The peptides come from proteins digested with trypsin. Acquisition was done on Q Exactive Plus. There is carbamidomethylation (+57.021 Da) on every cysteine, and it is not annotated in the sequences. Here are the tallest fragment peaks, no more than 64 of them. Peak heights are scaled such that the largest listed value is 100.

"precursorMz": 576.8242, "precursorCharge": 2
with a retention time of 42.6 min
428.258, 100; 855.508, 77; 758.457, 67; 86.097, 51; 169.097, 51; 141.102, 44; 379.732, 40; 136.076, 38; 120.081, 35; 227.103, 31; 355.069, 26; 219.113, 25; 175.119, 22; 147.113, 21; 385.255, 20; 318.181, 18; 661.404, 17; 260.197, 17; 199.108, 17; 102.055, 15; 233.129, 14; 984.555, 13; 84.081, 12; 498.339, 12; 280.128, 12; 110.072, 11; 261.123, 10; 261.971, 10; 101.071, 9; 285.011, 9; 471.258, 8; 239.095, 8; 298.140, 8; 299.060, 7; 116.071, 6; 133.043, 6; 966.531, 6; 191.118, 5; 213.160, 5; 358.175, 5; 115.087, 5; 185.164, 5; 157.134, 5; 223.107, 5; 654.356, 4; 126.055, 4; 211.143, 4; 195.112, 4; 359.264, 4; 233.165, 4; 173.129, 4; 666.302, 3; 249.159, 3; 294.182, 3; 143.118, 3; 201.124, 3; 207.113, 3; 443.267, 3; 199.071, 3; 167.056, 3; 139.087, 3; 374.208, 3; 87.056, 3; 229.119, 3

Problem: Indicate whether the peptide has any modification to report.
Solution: Modifications to report: none.

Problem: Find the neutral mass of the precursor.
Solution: Computed: 1151.634 Da. Method: (m/z − 1.00728) × 2.

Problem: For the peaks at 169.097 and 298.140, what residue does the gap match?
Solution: Subtraction gives 129.043, which matches the residue mass of glutamate (E) (129.043).

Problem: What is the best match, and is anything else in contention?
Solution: {"APEPPYLPLR": "99%"}

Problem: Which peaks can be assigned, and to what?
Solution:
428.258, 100 y7^2; 855.508, 77 y7; 758.457, 67 y6; 86.097, 51 L/I immonium; 169.097, 51 b2; 141.102, 44 a2; 379.732, 40 y6^2; 136.076, 38 Y immonium; 120.081, 35 n/a; 227.103, 31 internal PE; 355.069, 26 n/a; 219.113, 25 n/a; 175.119, 22 y1; 147.113, 21 n/a; 385.255, 20 y3; 318.181, 18 n/a; 661.404, 17 y5; 260.197, 17 n/a; 199.108, 17 internal PE-CO; 102.055, 15 E immonium; 233.129, 14 internal PY-CO; 984.555, 13 y8; 84.081, 12 n/a; 498.339, 12 y4; 280.128, 12 b3-H2O; 110.072, 11 n/a; 261.123, 10 internal PY; 261.971, 10 n/a; 101.071, 9 n/a; 285.011, 9 n/a; 471.258, 8 internal PPYL; 239.095, 8 n/a; 298.140, 8 b3; 299.060, 7 n/a; 116.071, 6 n/a; 133.043, 6 n/a; 966.531, 6 n/a; 191.118, 5 n/a; 213.160, 5 n/a; 358.175, 5 internal PPY; 115.087, 5 n/a; 185.164, 5 n/a; 157.134, 5 n/a; 223.107, 5 n/a; 654.356, 4 n/a; 126.055, 4 n/a; 211.143, 4 internal LP; 195.112, 4 internal PP; 359.264, 4 n/a; 233.165, 4 n/a; 173.129, 4 n/a; 666.302, 3 n/a; 249.159, 3 n/a; 294.182, 3 n/a; 143.118, 3 n/a; 201.124, 3 n/a; 207.113, 3 n/a; 443.267, 3 n/a; 199.071, 3 n/a; 167.056, 3 n/a; 139.087, 3 n/a; 374.208, 3 internal PYL; 87.056, 3 n/a; 229.119, 3 n/a

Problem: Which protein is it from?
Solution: protein-lysine 6-oxidase (A0A8C0Z190), residues 344 to 353; it is shared, with other genes numbering 3.